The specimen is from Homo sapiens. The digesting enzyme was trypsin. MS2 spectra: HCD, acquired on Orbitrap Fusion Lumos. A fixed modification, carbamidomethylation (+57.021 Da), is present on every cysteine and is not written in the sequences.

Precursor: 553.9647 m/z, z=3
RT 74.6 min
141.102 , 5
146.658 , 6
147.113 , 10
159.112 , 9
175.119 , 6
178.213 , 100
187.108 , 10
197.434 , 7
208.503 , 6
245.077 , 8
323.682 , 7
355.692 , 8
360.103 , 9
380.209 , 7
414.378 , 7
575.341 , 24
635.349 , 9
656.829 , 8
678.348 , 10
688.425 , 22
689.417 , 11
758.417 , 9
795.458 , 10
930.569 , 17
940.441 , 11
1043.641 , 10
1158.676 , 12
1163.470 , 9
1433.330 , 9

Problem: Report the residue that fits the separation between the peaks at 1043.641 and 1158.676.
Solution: Delta = 115.035; match: aspartate (D) (residue mass 115.027).

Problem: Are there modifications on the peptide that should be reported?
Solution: Yes, as follows: a diglycine remnant of ubiquitin on K8.

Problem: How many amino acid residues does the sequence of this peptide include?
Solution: 14 residues.

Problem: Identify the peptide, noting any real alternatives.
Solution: VSADEDLK[GG]LSDLLK - almost certain, 99%

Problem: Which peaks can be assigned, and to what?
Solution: 147.113 [y1], 159.112 [a2], 187.108 [b2], 360.103 [internal DED], 575.341 [y5], 688.425 [y6], 930.569 [y7], 1043.641 [y8], 1158.676 [y9]

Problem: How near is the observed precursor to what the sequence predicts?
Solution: Referenced to the computed m/z of 553.9648, the error is -0.2 ppm.

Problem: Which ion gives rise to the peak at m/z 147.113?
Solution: The ion at m/z 147.113 is y1, corresponding to the last residue (K), charge 1+.